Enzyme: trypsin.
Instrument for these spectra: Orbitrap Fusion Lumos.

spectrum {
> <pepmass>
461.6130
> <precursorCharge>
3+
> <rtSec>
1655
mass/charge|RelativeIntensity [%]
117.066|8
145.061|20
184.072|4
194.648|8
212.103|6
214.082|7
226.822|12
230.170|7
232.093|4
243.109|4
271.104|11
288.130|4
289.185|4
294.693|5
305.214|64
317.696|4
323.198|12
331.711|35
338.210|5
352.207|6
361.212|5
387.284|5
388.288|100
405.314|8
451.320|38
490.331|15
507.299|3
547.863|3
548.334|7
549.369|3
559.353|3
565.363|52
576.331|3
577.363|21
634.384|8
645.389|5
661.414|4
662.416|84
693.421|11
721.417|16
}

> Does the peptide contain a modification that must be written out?
Yes. On the peptide: a TMTpro tag on K5 and a TMTpro tag on K8.

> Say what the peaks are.
117.066 a2, 145.061 b2, 212.103 internal PN, 214.082 b3-H2O, 232.093 b3, 271.104 b4-H2O, 305.214 whole tag, 323.198 y3-NH3 2+, 331.711 y3 2+, 352.207 b5-H2O 2+, 361.212 b5 2+, 451.320 y1, 490.331 internal GK(tmtpro), 547.863 y4 2+, 548.334 y2-NH3, 559.353 internal SGK(tmtpro)-H2O, 565.363 y2, 577.363 internal SGK(tmtpro), 634.384 internal GSGK(tmtpro), 645.389 y3-NH3, 662.416 y3, 693.421 a5, 721.417 b5

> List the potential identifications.
SGSGK(tmtpro)PNK(tmtpro)
Match confidence: confident

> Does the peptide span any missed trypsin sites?
No, none.